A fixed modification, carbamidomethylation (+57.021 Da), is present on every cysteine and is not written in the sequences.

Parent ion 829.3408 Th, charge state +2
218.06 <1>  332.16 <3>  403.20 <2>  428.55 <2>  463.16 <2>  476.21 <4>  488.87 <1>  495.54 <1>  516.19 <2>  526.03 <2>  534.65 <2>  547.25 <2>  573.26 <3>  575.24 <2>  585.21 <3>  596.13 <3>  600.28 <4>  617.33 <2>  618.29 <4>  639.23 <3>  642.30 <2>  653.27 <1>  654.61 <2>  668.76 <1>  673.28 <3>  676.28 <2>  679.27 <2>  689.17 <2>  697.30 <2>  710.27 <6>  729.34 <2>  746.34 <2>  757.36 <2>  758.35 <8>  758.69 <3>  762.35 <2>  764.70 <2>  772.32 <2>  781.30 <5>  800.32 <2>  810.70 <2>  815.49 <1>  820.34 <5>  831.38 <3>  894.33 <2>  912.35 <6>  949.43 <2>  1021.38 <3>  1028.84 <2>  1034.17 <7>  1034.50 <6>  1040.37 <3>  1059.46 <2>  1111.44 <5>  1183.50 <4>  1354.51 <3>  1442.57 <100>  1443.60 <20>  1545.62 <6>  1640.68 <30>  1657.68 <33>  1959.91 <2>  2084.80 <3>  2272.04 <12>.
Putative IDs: unassigned
Observed mass: 1656.667 Da

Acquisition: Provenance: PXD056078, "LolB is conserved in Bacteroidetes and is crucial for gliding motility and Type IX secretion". Sample origin: Flavobacterium johnsoniae. Proteins were proteolysed with trypsin. Source instrument: timsTOF Pro.